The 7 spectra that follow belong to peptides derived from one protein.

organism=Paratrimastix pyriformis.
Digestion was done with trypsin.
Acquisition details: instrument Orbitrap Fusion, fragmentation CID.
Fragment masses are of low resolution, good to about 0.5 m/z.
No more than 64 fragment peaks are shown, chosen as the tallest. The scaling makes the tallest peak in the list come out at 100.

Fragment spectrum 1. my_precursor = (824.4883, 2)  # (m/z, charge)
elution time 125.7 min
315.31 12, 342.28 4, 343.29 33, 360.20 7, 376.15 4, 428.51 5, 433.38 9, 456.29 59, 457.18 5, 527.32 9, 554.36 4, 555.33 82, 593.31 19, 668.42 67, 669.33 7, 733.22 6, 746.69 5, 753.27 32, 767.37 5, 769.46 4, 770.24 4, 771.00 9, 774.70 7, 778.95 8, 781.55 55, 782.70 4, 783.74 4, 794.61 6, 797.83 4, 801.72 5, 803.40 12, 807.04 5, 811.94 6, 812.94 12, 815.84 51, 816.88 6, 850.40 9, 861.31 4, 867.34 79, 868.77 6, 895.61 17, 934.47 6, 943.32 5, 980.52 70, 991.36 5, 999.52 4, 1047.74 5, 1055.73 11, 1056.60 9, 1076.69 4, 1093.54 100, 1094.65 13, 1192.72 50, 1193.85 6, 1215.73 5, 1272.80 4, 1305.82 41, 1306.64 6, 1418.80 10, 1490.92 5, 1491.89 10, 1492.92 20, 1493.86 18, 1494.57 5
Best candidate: (tmt)-LLVLLNC(cam)C(cam)GK(tmt), probability 99%
Identified fragments:
mz,ion
1093.54,y7
555.33,b3
867.34,y5
980.52,y6
668.42,b4
456.29,b2
781.55,b5
815.84,parent-H2O^2+
1192.72,y8
1305.82,y9
343.29,b1
753.27,y4
593.31,y3
895.61,b6
1094.65,y7 isotope
315.31,a1
1055.73,b7
433.38,y2
850.40,y5-NH3
1056.60,b7 isotope
527.32,a3
669.33,b4 isotope
1306.64,y9 isotope
1193.85,y8 isotope
428.51,a2
457.18,b2 isotope
1215.73,b8
376.15,y1
1272.80,b9
782.70,b5 isotope

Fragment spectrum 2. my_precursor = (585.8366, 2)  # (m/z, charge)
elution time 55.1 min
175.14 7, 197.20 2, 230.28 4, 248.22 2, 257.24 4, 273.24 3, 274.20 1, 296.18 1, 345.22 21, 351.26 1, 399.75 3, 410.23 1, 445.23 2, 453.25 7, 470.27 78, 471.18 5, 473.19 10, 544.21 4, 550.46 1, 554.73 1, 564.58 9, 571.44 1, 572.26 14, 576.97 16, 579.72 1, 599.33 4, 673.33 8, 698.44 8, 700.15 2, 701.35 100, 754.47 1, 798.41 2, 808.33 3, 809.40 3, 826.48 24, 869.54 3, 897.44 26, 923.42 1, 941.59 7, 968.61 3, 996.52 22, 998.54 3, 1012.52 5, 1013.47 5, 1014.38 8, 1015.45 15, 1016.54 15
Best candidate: (tmt)-DQVEPVVR, probability 99%
Identified fragments:
mz,ion
701.35,b4
470.27,y4
897.44,b6
826.48,y7
996.52,b7
345.22,b1
576.97,parent-H2O^2+
572.26,b3
473.19,b2
698.44,y6
673.33,a4
175.14,y1
453.25,y4-NH3
471.18,y4 isotope
599.33,y5
257.24,y2-NH3
544.21,a3
809.40,y7-NH3
968.61,a7
869.54,a6
445.23,a2
798.41,b5

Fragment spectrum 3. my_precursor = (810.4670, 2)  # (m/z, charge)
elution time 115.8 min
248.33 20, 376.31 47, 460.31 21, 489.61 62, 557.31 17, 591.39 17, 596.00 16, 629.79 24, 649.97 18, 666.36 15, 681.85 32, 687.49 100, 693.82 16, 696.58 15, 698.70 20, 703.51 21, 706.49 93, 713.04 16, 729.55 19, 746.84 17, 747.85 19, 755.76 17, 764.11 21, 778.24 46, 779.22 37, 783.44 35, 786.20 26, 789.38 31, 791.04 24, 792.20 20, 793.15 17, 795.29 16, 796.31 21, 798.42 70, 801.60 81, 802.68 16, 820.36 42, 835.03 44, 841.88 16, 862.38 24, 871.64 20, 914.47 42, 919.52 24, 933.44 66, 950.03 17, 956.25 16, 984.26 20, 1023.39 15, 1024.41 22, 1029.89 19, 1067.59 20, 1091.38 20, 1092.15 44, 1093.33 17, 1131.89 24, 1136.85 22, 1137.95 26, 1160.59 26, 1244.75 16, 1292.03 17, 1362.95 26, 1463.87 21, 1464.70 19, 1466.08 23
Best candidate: (tmt)-VMMDNIPTIK(tmt), probability 99%
Identified fragments:
mz,ion
687.49,y4
706.49,b4
801.60,parent-H2O^2+
933.44,b6
489.61,y2
376.31,y1
820.36,b5
914.47,y6
1160.59,y8
460.31,b2
591.39,b3
1244.75,b9

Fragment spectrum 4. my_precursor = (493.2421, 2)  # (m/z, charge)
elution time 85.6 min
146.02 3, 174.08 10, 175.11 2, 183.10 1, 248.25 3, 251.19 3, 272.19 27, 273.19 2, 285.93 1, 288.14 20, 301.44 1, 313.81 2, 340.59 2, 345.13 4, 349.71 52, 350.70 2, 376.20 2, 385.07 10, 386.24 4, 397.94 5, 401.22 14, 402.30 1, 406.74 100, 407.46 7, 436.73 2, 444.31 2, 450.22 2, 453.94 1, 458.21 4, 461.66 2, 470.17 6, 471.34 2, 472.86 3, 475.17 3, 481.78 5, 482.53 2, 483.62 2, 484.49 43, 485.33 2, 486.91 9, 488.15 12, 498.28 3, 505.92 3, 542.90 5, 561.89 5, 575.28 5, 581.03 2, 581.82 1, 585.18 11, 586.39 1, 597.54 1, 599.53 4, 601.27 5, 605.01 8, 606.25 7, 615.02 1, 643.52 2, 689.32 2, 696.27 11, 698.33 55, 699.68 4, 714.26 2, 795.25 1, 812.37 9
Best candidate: (ac)-MNPLSEPR, probability 99%
Identified fragments:
mz,ion
406.74,y7^2+
698.33,y6
349.71,y6^2+
484.49,parent-H2O^2+
272.19,y2
288.14,b2
401.22,y3
488.15,y4
696.27,b6-H2O
585.18,b5
385.07,b3
174.08,b1
812.37,y7
601.27,y5
386.24,b3 isotope
498.28,b4
146.02,a1
175.11,y1
714.26,b6
402.30,y3 isotope

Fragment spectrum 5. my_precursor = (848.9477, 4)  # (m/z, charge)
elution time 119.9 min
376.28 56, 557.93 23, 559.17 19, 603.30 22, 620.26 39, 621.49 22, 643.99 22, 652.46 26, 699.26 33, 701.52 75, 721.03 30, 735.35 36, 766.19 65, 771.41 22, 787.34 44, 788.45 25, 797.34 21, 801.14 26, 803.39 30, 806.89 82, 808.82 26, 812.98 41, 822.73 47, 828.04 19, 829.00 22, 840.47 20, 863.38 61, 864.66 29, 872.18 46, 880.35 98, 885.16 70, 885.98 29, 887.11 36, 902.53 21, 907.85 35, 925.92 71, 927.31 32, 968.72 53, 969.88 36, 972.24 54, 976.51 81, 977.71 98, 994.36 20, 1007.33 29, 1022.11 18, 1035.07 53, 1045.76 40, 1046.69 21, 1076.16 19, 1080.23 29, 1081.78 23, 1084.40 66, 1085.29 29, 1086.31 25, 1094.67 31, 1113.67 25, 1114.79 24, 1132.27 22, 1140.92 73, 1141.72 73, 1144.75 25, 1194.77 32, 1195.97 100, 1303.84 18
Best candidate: (tmt)-GAAAQAYLEQAHTNLPAMVLHLQDEDK(tmt), probability 99%
Identified fragments:
mz,ion
976.51,y6
1140.92,b20^2+
885.16,b15^2+
1084.40,b19^2+
863.38,y5
376.28,y1
812.98,y12^2+
1045.76,y16^2+
620.26,y3
735.35,y4
887.11,b23^3+
699.26,b6
721.03,b12^2+ or y17^3+
1113.67,y7
771.41,b13^2+
603.30,y3-NH3

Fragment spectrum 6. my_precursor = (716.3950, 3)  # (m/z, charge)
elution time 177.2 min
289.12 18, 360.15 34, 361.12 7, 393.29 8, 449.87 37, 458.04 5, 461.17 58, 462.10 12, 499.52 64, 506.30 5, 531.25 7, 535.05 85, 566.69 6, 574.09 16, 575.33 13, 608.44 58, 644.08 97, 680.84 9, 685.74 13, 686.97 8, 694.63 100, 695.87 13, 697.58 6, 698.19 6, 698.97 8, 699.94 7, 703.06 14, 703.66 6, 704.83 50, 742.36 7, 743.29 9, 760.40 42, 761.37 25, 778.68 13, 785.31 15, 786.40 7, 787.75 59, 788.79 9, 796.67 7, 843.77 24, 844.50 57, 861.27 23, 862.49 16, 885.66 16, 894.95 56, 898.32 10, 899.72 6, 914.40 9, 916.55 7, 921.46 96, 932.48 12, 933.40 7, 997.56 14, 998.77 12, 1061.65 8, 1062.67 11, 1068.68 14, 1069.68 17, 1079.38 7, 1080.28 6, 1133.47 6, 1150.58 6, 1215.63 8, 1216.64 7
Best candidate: (tmt)-GDLAAQLVAFATGELTANR, probability 99%
Identified fragments:
mz,ion
694.63,b12^2+
644.08,b11^2+
535.05,b9^2+
787.75,b14^2+
461.17,y4
608.44,b10^2+
894.95,b16^2+
760.40,y7
449.87,b7^2+
360.15,y3
761.37,y7 isotope
843.77,b15^2+
861.27,y8
289.12,y2
885.66,b16-H2O^2+
785.31,b6
1068.68,b9
997.56,b8
462.10,y4 isotope
932.48,y9
914.40,y9-H2O
743.29,y7-NH3
1215.63,b10
1216.64,b10 isotope
742.36,y7-H2O
786.40,b6 isotope
531.25,y10-H2O^2+
933.40,y9 isotope
1079.38,y10
361.12,y3 isotope
1133.47,y11-NH3
1150.58,y11
1080.28,y10 isotope

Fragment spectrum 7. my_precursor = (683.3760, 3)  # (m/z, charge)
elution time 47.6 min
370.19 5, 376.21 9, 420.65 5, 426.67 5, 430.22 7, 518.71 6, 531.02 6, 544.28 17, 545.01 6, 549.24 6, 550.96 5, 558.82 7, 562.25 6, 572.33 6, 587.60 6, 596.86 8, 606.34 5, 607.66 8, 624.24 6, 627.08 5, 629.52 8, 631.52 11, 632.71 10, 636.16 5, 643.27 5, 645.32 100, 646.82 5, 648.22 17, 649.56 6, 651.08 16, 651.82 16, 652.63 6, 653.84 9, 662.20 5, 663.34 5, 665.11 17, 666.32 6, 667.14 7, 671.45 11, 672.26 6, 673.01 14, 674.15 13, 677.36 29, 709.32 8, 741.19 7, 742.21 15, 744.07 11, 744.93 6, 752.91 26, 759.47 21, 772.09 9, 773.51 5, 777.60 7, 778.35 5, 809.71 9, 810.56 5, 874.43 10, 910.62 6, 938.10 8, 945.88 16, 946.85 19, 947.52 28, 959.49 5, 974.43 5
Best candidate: (tmt)-AEEEK(tmt)EDQSPAK(tmt), probability 99%
Identified fragments:
mz,ion
645.32,b7^2+
677.36,parent-H2O^3+
752.91,b9^2+
759.47,y5
544.28,y3
744.07,b9-H2O^2+
874.43,y6 or y11^2+
376.21,y1
709.32,b8^2+

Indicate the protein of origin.
Uncharacterized protein (PAPYR_7483, A0ABQ8UD57).